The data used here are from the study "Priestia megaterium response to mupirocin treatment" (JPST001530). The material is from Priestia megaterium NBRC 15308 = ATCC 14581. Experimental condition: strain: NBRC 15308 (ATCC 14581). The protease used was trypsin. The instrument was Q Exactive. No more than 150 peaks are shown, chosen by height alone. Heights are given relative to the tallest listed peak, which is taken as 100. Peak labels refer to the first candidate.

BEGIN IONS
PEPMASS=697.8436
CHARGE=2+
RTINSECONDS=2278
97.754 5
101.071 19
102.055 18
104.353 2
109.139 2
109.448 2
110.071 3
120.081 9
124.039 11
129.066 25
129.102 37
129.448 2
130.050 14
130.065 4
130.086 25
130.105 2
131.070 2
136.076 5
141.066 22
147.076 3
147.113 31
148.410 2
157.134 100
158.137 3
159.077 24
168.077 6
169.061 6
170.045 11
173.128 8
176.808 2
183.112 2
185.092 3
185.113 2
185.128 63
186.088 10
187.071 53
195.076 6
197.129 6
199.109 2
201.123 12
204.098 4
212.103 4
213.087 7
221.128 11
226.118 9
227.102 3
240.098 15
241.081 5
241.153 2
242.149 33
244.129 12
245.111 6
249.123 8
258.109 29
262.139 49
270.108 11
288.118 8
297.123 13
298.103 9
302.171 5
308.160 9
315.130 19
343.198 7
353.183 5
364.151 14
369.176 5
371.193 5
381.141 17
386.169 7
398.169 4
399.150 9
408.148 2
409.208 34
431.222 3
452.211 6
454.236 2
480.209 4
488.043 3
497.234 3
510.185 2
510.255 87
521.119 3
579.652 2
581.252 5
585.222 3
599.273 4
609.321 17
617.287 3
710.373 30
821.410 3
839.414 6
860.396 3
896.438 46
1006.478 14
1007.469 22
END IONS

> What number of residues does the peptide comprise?
A total of 13 residues.

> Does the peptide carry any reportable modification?
No, there is none to report.

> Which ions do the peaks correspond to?
y1 147.113, y2 262.139, y3 409.208, y4 510.255, y5 609.321, y6 710.373, y7 839.414, y8 896.438, b2 185.128, b3 242.149, b4 371.193, y1-H2O 129.102, y1-NH3 130.086, y2-H2O 244.129, y2-NH3 245.111, y7-H2O 821.410, y9-H2O 1006.478, y9-NH3 1007.469, b4-H2O 353.183, a2 157.134, a4 343.198, internal AG 129.066, internal GE-CO 159.077, internal GE-H2O 169.061, internal TV-CO 173.128, internal TV-H2O 183.112, internal QG 186.088, internal GE 187.071, internal TV 201.123, internal TF-CO 221.128, internal EQ-H2O 240.098, internal TF 249.123, internal EQ 258.109, internal GET-H2O 270.108, internal GET 288.118, internal TVT 302.171, internal GEQ 315.130, internal TFD 364.151, internal AGEQ 386.169, immonium Q 101.071, immonium E 102.055, immonium F 120.081, a2 M+1 158.137

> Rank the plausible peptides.
LAGEQGETVTFDK - very high, 99%